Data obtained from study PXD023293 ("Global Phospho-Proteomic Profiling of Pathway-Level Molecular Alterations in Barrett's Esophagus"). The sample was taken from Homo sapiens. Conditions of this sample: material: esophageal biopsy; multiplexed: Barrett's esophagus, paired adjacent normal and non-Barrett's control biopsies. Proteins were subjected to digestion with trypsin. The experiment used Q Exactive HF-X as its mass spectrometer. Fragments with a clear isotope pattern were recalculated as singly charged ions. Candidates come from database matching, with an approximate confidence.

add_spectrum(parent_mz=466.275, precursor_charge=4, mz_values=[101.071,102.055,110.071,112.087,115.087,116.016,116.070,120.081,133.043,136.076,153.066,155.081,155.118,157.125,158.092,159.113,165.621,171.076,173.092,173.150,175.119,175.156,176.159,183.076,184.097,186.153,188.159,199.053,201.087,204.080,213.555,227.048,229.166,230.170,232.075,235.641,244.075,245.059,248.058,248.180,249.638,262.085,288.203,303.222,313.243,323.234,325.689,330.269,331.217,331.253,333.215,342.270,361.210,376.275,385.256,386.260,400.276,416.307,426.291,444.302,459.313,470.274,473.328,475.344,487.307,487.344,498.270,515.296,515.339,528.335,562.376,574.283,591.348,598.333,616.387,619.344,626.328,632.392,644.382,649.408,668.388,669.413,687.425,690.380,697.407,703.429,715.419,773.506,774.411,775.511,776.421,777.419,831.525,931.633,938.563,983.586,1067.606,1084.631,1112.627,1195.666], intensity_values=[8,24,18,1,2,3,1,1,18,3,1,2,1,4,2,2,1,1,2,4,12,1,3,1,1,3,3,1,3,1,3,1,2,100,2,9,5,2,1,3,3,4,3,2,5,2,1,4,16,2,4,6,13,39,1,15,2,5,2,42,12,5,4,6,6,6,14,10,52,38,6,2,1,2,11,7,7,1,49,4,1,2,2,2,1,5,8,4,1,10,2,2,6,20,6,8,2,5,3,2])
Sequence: [+229.1629]-MHQK[+229.1629]ETSSVK[+229.1629]
Certainty: almost certain
PTMs: a TMT 6/10/11-plex tag on the N-terminus, a TMT 6/10/11-plex tag on K4 and a TMT 6/10/11-plex tag on K10
Chemical formula: C72[13C]12H143N18[15N]3O23S
Calculated mass: 1861.0700 Da
Share of listed intensity explained: 35%
Bonds covered: 9 of 9
From protein: Emopamil-binding protein-like (EBPL, Q9BY08)
Residues: 194-203
Protein's organism: Homo sapiens
Neutral mass: 1861.071 Da
Labelled peaks: 230.17 intact tag, 376.28 y1, 102.06 immonium E, 110.07 immonium H, 498.27 b2, 361.21 b1, 101.07 immonium Q, 983.59 b4, 626.33 b3, 475.34 y2, 562.38 y3, 470.27 a2, 1084.63 a5, 333.22 a1, 649.41 y4, 1112.63 b5, 249.64 b2++, 1195.67 b6-H2O, 598.33 a3